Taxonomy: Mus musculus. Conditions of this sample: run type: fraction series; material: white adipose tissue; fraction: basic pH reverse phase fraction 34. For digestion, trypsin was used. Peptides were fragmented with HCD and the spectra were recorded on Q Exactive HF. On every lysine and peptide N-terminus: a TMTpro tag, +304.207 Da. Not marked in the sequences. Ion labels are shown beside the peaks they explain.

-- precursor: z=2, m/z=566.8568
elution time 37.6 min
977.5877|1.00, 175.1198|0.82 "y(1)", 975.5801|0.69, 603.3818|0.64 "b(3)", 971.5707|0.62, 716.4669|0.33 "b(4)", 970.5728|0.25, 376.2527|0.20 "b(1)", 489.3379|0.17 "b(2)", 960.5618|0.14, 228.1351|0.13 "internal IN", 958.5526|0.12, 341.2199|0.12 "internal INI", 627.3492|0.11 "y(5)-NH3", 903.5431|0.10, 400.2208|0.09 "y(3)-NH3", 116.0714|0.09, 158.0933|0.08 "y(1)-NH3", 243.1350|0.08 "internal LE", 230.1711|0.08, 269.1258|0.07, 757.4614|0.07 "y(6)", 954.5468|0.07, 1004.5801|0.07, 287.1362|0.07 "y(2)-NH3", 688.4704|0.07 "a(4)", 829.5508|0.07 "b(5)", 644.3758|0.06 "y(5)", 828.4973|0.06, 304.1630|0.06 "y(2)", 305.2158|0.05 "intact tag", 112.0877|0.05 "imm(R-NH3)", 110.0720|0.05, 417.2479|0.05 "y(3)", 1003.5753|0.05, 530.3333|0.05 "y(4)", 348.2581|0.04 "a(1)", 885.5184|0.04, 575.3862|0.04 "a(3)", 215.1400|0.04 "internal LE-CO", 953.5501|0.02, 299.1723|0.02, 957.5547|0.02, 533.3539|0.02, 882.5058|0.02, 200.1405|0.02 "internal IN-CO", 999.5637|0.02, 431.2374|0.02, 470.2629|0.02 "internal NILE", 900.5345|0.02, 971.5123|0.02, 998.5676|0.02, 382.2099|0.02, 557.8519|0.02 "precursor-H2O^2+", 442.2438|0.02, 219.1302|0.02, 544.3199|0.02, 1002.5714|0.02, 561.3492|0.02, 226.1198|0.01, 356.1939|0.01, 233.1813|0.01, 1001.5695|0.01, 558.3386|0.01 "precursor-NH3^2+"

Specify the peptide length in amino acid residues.
Residue count: 7.

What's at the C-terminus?
That is arginine (R).

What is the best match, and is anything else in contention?
AINILER - firm, 99%

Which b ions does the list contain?
b1, b2, b3, b4 and b5.

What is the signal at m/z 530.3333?
m/z 530.3333 is due to y(4), that is, the last 4 residues (ILER), charge 1+.